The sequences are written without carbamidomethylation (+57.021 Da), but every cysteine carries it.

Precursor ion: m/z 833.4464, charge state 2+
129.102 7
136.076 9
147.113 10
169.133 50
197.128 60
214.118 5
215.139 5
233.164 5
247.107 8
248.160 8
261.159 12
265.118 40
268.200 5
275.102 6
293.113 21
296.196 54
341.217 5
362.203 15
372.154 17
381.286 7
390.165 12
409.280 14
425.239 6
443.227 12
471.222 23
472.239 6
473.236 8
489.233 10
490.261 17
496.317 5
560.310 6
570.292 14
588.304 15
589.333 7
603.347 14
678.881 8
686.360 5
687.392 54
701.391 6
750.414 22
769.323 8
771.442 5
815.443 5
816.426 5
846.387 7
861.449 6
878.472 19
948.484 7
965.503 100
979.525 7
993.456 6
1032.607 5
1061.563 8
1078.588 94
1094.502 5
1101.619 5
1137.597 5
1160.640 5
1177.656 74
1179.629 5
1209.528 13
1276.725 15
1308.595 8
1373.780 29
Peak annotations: 147.113 -> y1 +K, 248.160 -> y2 +T, 362.203 -> y3 +N, 490.261 -> y4 +Q, 603.347 -> y5 +L, 750.414 -> y6 +F, 878.472 -> y7 +Q, 965.503 -> y8 +S, 1078.588 -> y9 +I, 1177.656 -> y10 +V, 589.333 -> y10²⁺, 1276.725 -> y11 +V, 1373.780 -> y12 +P, 687.392 -> y12²⁺, 293.113 -> b2 +EY, 390.165 -> b3 +P, 489.233 -> b4 +V, 588.304 -> b5 +V, 701.391 -> b6 +I, 129.102 -> y1-H2O, 473.236 -> y4-NH3, 861.449 -> y7-NH3, 948.484 -> y8-NH3, 1061.563 -> y9-NH3, 1160.640 -> y10-NH3, 678.881 -> y12-NH3²⁺, 275.102 -> b2-H2O, 372.154 -> b3-H2O, 471.222 -> b4-H2O, 570.292 -> b5-H2O, 265.118 -> a2, 560.310 -> a5, 169.133 -> PV-CO internal, 197.128 -> PV internal, 296.196 -> PVV internal, 409.280 -> PVVI internal, 136.076 -> immonium Y
Candidates:
1. EYPVVISQFLQNTK, probability 99%
Calculated mass: 1664.8774 Da
Precursor mass error: +0.5 ppm
Share of listed intensity explained: 83%
Cleavages seen: 12 of 13
Measured neutral mass: 1664.878 Da
Order not shown by the fragments: E1-Y2
Probably co-isolated: LFVVDTFCGANPATR [z=2] - 261.159 -> b2, 686.360 -> y7, 846.387 -> y8, 993.456 -> y9, 1094.502 -> y10, 1209.528 -> y11, 1308.595 -> y12

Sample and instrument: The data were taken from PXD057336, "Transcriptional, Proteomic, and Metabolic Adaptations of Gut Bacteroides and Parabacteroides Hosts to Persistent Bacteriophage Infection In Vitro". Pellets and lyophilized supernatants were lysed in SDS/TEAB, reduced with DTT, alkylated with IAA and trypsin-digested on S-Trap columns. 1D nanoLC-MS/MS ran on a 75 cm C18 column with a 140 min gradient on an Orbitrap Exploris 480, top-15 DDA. Cleaved with trypsin. For these measurements the instrument was Orbitrap Exploris 480 and fragmentation was done by HCD.